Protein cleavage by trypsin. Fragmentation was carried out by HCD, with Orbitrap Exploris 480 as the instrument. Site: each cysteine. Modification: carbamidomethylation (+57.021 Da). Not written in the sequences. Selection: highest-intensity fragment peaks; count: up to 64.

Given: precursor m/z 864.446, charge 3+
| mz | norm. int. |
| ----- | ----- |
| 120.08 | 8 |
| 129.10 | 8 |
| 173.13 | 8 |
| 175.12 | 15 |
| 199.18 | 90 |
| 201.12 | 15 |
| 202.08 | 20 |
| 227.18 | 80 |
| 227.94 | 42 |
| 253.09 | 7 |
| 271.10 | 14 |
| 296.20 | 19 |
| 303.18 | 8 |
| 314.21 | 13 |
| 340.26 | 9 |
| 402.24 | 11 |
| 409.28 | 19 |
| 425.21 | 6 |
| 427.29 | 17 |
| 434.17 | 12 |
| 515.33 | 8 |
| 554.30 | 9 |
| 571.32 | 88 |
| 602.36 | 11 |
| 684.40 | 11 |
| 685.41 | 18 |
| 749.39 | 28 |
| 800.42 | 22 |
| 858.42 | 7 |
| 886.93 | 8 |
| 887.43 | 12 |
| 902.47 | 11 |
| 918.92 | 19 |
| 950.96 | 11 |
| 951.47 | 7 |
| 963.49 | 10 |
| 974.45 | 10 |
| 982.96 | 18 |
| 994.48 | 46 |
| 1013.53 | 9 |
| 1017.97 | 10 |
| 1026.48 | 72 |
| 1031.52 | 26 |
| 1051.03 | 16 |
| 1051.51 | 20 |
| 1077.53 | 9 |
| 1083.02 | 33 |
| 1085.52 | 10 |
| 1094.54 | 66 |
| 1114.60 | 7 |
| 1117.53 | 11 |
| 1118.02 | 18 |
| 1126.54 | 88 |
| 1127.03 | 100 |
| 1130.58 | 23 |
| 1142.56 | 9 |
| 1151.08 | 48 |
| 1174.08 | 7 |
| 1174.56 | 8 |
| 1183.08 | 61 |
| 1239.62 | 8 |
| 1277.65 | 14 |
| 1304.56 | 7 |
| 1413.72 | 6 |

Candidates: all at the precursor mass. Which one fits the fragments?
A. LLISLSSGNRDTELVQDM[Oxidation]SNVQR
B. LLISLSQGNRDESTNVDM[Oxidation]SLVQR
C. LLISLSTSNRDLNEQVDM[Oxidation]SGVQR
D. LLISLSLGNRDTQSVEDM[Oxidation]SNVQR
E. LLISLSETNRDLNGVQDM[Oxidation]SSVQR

Choose B, LLISLSQGNRDESTNVDM[Oxidation]SLVQR. Matched b and y ions stand at 12 for A, 19 for B, 12 for C, 12 for D and 12 for E.

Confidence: 0.99
Matched peaks: [(175.12, "y1"), (303.18, "y2"), (402.24, "y3"), (515.33, "y4"), (602.36, "y5"), (749.39, "y6"), (963.49, "y8"), (1077.53, "y9"), (918.92, "y16^2+"), (982.96, "y17^2+"), (1026.48, "y18^2+"), (1083.02, "y19^2+"), (1126.54, "y20^2+"), (1183.08, "y21^2+"), (1239.62, "y22^2+"), (227.18, "b2"), (340.26, "b3"), (427.29, "b4"), (1413.72, "b13"), (800.42, "y7-CH4SO"), (886.93, "y16-CH4SO^2+"), (950.96, "y17-CH4SO^2+"), (974.45, "y17-NH3^2+"), (994.48, "y18-CH4SO^2+"), (1017.97, "y18-NH3^2+"), (1094.54, "y20-CH4SO^2+"), (1117.53, "y20-H2O^2+"), (1118.02, "y20-NH3^2+"), (1151.08, "y21-CH4SO^2+"), (1174.08, "y21-H2O^2+"), (1174.56, "y21-NH3^2+"), (409.28, "b4-H2O"), (199.18, "a2"), (173.13, "int(IS-CO)"), (201.12, "int(IS)"), (296.20, "int(LIS-H2O)"), (314.21, "int(LIS)"), (887.43, "y16-CH4SO^2+ M+1")]